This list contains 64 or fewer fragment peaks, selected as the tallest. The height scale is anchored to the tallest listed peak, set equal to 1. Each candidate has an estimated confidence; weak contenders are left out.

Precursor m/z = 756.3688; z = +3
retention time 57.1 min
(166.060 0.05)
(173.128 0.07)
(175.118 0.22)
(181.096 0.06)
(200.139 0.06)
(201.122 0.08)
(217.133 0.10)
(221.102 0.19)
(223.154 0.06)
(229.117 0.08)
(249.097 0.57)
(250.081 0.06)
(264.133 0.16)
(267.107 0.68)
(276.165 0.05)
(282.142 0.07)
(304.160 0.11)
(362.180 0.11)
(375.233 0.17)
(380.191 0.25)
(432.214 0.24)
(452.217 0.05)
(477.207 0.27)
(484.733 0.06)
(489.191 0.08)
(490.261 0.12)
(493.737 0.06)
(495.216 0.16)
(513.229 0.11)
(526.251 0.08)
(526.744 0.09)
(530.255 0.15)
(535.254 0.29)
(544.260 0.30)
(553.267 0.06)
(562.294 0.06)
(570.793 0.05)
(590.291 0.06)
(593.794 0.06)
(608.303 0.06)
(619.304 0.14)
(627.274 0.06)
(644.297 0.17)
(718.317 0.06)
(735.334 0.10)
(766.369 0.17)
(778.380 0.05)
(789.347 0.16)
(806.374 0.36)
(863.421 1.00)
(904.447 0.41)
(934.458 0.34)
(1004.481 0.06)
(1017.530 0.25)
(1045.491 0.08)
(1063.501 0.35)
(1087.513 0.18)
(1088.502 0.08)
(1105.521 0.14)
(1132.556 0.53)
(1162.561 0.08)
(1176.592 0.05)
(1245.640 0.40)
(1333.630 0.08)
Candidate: QTYRGEAPTTVEAPFEDVTR
Match probability: 99%
Mods: none
Chemical formula: C98H151N27O35
Theoretical neutral mass: 2266.0866 Da
Precursor error: -0.9 ppm
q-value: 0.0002
From protein: Methylaspartate mutase (NITMOv2_3302, A0A0K2GFF6)
Order taken from the database: Q1-E6
What each peak is: 173.128 = int TV-CO, 175.118 = y1, 201.122 = int TV, 229.117 = int VE, 276.165 = y2, 375.233 = y3, 432.214 = y7 2+, 452.217 = b8 2+, 490.261 = y4, 493.737 = b9-H2O 2+, 544.260 = b10-H2O 2+, 553.267 = b10 2+, 593.794 = b11-H2O 2+, 619.304 = y5, 718.317 = b6-NH3, 735.334 = b6, 766.369 = y6, 778.380 = a7, 789.347 = b7-NH3, 806.374 = b7, 863.421 = y7, 934.458 = y8, 1004.481 = b9, 1045.491 = y9-H2O, 1063.501 = y9, 1087.513 = b10-H2O, 1088.502 = b10-NH3, 1105.521 = b10, 1162.561 = y10, 1333.630 = b12

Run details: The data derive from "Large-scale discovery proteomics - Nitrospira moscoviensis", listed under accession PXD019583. The sample was sourced from Nitrospira moscoviensis. Sample details: run type: fraction series; strain: M-1; genome: NZ_CP011801.1; material: cells; medium: NOB mineral salts medium with nitrite; setting: membrane bioreactor, steady state; extract: soluble protein fraction, high pH reversed-phase fractionated; fraction: high pH fraction 3. Enzymatic digestion was performed using trypsin. Spectra were acquired on Q Exactive.